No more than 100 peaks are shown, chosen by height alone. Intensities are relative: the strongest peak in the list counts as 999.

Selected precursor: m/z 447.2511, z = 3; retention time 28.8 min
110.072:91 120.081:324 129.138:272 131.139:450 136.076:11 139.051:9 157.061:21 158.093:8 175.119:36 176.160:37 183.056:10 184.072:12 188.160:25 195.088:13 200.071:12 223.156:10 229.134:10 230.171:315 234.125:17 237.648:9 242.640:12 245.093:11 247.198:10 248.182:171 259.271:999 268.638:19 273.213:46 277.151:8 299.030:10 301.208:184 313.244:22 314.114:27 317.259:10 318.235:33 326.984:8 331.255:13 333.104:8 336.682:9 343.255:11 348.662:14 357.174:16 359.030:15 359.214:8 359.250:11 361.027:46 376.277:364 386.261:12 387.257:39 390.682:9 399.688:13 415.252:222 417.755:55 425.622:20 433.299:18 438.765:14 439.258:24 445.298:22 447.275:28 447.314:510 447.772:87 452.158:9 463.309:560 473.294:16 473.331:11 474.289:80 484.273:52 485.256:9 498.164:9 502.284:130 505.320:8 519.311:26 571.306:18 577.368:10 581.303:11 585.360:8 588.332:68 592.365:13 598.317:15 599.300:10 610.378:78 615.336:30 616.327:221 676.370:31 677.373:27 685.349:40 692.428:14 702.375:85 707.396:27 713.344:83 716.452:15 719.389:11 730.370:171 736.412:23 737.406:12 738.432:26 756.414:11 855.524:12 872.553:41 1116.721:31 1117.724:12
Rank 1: [+229.1629]-ANSNNFSK[+229.1629] [confident, 99%]
Mods: a TMT 6/10/11-plex tag on the N-terminus and a TMT 6/10/11-plex tag on K8; Molecular formula: C52[13C]8H96N14[15N]2O18; Error: +1.3 ppm; Organism: Bacillus subtilis
Peaks accounted for: 120.081 -> imm. F; 129.138 -> tag reporter; 131.139 -> tag reporter; 223.156 -> y2-H2O^2+; 230.171 -> whole tag; 273.213 -> a1; 301.208 -> b1; 359.250 -> y1-NH3; 376.277 -> y1; 387.257 -> a2; 415.252 -> b2; 445.298 -> y2-H2O; 463.309 -> y2; 474.289 -> a3; 484.273 -> b3-H2O; 485.256 -> b3-NH3; 502.284 -> b3; 588.332 -> a4; 592.365 -> y3-H2O; 598.317 -> b4-H2O; 599.300 -> b4-NH3; 610.378 -> y3; 616.327 -> b4; 702.375 -> a5; 707.396 -> y4-NH3; 713.344 -> b5-NH3; 730.370 -> b5

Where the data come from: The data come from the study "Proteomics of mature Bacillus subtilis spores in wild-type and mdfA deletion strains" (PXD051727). Species sampled: Bacillus subtilis PY79. Recorded for this sample: strain: PY79; material: mature spores; extract: high pH reversed-phase peptide fraction; fraction: 5. The protease used was trypsin. The mass spectrometer used for acquisition was Orbitrap Fusion.